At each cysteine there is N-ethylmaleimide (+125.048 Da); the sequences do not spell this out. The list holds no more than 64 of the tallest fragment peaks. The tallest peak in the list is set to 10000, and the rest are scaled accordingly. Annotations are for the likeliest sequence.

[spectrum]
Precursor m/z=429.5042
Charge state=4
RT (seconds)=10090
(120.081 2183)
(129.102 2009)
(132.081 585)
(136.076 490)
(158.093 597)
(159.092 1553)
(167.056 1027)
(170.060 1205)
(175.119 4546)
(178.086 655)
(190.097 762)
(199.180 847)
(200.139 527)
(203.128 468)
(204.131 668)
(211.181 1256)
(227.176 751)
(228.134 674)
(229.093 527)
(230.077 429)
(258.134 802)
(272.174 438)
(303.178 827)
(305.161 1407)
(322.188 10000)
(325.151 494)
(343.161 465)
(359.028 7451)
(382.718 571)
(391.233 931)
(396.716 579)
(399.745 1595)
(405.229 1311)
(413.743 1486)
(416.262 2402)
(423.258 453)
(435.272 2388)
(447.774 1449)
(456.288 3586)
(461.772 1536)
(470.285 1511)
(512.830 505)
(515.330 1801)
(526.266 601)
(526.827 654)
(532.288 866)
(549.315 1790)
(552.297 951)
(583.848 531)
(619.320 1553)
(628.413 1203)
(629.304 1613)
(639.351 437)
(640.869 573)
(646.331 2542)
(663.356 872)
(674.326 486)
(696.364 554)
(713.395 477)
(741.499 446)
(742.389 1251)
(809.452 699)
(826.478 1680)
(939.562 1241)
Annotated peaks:
m/z 175.12: y1
m/z 322.19: y2
m/z 435.27: y3
m/z 549.32: y4
m/z 663.36: y5
m/z 713.40: b6
m/z 826.48: b7
m/z 413.74: b7++
m/z 939.56: b8
m/z 470.29: b8++
m/z 526.83: b9++
m/z 583.85: b10++
m/z 640.87: b11++
m/z 158.09: y1-NH3
m/z 305.16: y2-NH3
m/z 532.29: y4-NH3
m/z 646.33: y5-NH3
m/z 696.36: b6-NH3
m/z 809.45: b7-NH3
m/z 405.23: b7-NH3++
m/z 461.77: b8-NH3++
m/z 199.18: int(LL-CO)
m/z 200.14: int(NL-CO)
m/z 227.18: int(LL)
m/z 228.13: int(NL)
m/z 229.09: int(NN)
m/z 230.08: int(DN)
m/z 343.16: int(LDN)
m/z 120.08: imm. F
First choice: KNKLDNLLINNLFR
Estimated confidence: near certain
Formula: C77H131N23O21
Intensity explained: 50%
Bonds covered: 8 of 13
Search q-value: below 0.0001
Precursor neutral mass: 1713.988 Da

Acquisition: The sample was sourced from Drosophila melanogaster. Sample conditions: strain: S2R+; material: cells; genotype: control knockdown (lacZ dsRNA). The digest was prepared with trypsin. Tandem mass spectra were obtained on Q Exactive Plus by means of HCD fragmentation.